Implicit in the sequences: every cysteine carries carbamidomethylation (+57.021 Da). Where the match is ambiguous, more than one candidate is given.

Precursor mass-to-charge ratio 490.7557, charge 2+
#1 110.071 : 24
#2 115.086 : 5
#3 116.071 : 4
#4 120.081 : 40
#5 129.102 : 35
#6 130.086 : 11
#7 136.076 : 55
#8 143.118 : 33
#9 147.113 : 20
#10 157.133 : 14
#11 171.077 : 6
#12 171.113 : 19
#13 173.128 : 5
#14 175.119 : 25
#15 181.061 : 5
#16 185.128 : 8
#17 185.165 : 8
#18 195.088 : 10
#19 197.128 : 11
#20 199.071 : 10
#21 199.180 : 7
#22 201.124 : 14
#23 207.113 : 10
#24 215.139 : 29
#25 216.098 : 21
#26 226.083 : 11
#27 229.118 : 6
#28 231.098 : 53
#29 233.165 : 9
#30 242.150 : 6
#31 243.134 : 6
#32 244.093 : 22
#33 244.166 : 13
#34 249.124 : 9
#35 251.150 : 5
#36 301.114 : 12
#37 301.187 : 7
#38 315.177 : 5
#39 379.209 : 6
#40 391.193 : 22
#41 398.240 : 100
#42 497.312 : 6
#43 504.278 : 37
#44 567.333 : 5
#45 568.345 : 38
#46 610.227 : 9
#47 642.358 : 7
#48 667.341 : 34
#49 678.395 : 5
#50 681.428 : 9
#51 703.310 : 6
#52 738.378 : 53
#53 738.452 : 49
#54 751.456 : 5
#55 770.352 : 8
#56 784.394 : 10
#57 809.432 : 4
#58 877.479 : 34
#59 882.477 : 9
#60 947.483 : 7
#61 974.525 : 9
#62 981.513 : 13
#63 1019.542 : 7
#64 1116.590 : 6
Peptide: ELAYLSER
How sure: 0.99
PTMs: none; Calculated monoisotopic mass: 979.4975 Da; Share of listed intensity explained: 24%; Backbone bonds with an ion: 5 of 7; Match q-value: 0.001; Order not fixed by the main ion series: E1-L2, S6-E7
Ions assigned:
m/z 175.119: y(1)
m/z 391.193: y(3)
m/z 504.278: y(4)
m/z 667.341: y(5)
m/z 738.378: y(6)
m/z 243.134: b(2)
m/z 215.139: a(2)
m/z 136.076: imm Y

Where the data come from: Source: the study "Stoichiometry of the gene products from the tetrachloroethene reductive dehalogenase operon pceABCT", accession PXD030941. The peptides result from digestion with trypsin. Recorded on Orbitrap Exploris 480.